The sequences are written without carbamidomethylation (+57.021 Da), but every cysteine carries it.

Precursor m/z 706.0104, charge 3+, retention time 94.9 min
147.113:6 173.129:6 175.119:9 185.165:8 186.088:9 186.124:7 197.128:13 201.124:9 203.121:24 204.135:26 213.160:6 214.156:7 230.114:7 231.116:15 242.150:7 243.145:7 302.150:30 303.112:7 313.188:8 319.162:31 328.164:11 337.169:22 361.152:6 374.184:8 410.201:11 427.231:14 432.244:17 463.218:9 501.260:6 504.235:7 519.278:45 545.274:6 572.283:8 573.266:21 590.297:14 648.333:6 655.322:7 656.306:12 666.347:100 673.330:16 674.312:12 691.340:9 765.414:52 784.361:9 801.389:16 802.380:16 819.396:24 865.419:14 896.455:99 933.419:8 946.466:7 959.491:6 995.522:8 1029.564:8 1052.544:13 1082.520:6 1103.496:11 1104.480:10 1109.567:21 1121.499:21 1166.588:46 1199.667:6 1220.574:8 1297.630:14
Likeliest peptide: QLANYTQMGGGVMVFSLDGK
Estimated confidence: near certain
Modified residues: none
Elemental formula: C92H146N24O29S2
Calculated monoisotopic mass: 2115.0129 Da
Mass error: -1.7 ppm
Explained intensity: 80%
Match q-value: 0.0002
Order not shown by the fragments: Q1-L2
Fragment assignments: 147.113 -> y1, 173.129 -> SL-CO internal, 186.088 -> AN internal, 186.124 -> y2-H2O, 201.124 -> SL internal, 203.121 -> VM-CO internal, 204.135 -> y2, 214.156 -> a2, 230.114 -> TQ internal, 231.116 -> VM internal, 242.150 -> b2, 303.112 -> MGGG internal, 313.188 -> b3, 319.162 -> y3, 361.152 -> TQM internal, 410.201 -> b4-NH3, 427.231 -> b4, 432.244 -> y4, 463.218 -> FSLD internal, 519.278 -> y5, 572.283 -> b5-H2O, 573.266 -> b5-NH3, 590.297 -> b5, 648.333 -> y6-H2O, 666.347 -> y6, 673.330 -> b6-H2O, 674.312 -> b6-NH3, 691.340 -> b6, 765.414 -> y7, 801.389 -> b7-H2O, 802.380 -> b7-NH3, 819.396 -> b7, 896.455 -> y8, 933.419 -> b8-NH3, 995.522 -> y9, 1052.544 -> y10, 1103.496 -> b11-H2O, 1104.480 -> b11-NH3, 1109.567 -> y11, 1121.499 -> b11, 1166.588 -> y12, 1220.574 -> b12, 1297.630 -> y13

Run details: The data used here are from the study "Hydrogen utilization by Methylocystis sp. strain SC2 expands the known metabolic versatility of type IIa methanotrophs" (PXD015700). Species sampled: Methylocystis hydrogenophila. Conditions of this sample: strain: SC2; material: cells. Proteins were digested with trypsin. Acquisition was done on Q Exactive.